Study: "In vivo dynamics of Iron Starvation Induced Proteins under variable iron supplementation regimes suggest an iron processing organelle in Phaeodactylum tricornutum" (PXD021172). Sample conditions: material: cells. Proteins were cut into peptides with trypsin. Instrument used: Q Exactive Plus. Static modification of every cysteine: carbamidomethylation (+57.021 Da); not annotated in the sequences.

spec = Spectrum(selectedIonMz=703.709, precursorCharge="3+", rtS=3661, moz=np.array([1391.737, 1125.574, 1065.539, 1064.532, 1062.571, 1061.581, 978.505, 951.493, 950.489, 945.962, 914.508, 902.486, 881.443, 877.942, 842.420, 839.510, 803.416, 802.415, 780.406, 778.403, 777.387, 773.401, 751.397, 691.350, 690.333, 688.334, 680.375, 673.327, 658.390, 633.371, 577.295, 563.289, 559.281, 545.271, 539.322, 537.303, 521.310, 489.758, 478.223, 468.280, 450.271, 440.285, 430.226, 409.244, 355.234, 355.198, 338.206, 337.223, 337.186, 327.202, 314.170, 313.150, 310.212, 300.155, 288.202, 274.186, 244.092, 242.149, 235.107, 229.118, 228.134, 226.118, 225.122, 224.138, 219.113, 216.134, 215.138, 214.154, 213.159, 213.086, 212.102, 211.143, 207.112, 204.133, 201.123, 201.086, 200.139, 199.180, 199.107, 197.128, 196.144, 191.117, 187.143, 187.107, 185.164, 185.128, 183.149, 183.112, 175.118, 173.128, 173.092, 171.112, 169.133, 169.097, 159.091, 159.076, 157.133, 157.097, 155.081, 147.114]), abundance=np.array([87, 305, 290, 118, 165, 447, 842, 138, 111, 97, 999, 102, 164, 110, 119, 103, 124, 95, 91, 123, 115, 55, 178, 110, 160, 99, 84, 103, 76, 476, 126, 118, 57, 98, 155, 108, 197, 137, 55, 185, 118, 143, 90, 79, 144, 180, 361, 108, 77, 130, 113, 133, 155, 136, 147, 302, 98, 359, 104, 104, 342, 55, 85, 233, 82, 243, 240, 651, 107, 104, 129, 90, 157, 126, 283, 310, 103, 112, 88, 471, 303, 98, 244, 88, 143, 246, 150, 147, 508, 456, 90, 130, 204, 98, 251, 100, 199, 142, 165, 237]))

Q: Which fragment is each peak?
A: y_1 = 175.118 | a_2 = 214.154 | b_2-H2O = 224.138 | b_2-NH3 = 225.122 | b_2 = 242.149 | y_2 = 288.202 | int(AEV) = 300.155 | int(LAE) = 314.170 | b_3-H2O = 337.223 | b_3-NH3 = 338.206 | b_3 = 355.234 | b_4-NH3 = 409.244 | int(VDSK) = 430.226 | y_8++ = 489.758 | b_5-H2O = 537.303 | y_9++ = 563.289 | y_5 = 633.371 | b_7-H2O = 751.397 | y_6 = 780.406 | y_14++ = 842.420 | y_15++ = 877.942 | y_8-CH4SO = 914.508 | y_8 = 978.505 | y_9-CH4SO = 1061.581 | y_9 = 1125.574 | y_12-CH4SO = 1391.737

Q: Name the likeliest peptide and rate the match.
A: QLLAEVDSKFPTM(ox)PFTLR [very strong, 99%]